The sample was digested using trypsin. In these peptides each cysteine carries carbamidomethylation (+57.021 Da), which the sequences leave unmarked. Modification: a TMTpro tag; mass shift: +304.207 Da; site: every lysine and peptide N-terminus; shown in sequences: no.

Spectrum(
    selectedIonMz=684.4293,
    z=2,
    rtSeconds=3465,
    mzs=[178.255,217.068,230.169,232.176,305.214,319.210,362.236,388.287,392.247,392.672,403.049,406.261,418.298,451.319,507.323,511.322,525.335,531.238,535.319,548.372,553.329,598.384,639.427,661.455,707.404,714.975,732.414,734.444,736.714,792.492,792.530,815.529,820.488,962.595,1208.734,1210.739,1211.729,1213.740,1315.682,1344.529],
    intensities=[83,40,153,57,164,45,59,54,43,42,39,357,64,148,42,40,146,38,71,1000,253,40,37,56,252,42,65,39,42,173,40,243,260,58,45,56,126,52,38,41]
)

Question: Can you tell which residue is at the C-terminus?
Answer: Lysine, K.

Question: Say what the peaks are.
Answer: y1 +K at 451.32, y2 +P at 548.37, y3 +I at 661.46, y5 +PG at 815.53, y6 +F at 962.60, b1 +T at 406.26, b2 +F at 553.33, b4 +PG at 707.40, b5 +I at 820.49, b2-H2O at 535.32, a2 at 525.34, a5 at 792.49, cleaved tag at 305.21

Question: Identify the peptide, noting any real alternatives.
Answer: TFPGIPK
Confidence: 98%
Competing matches: none

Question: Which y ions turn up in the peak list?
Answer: y1, y2, y3, y5 and y6.

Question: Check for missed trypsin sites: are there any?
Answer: No missed cleavages.

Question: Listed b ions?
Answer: b1, b2, b4 and b5.